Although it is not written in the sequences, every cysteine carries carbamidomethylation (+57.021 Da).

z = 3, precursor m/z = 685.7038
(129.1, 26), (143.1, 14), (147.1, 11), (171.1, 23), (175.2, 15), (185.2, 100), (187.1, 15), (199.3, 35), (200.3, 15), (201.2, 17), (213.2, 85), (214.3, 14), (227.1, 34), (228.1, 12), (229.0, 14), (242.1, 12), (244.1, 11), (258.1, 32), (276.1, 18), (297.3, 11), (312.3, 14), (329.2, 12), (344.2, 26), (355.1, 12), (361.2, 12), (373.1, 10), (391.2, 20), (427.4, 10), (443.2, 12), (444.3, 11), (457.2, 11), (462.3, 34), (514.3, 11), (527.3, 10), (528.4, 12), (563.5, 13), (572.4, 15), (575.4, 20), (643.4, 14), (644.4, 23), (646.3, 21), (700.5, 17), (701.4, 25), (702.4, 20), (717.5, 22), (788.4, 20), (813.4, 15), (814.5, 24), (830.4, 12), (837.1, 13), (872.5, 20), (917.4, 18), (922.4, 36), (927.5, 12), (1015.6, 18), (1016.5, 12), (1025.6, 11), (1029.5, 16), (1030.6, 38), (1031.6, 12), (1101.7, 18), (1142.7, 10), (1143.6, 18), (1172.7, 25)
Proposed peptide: IVVAADADKAALEAAALADEK (99%)
Mods: none | Molecular formula: C89H151N23O32 | Calculated monoisotopic mass: 2054.0895 Da | Share of listed intensity explained: 48% | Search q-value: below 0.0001 | Protein match: Leucine--tRNA ligase (leuS, A0R7H5) | Protein positions: 908-928
Labelled peaks:
a2: 185.2
b2: 213.2
y10: 1030.6
y19^2: 922.4
y4: 462.3
y2-18: 258.1
y1-18: 129.1
y12: 1172.7
y7: 717.5
y6: 646.3
y18^2: 872.5
y8: 788.4
y5: 575.4
y3: 391.2
y11: 1101.7
y2: 276.1
y9: 917.4
b3: 312.3
y17^2: 837.1
y10+i: 1031.6
b11: 1025.6
y1: 147.1

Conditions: Species: Mycolicibacterium smegmatis. For digestion, trypsin was used. Mass spectrometer used: Orbitrap Fusion. The fragment scans are low resolution (about ±0.5 m/z).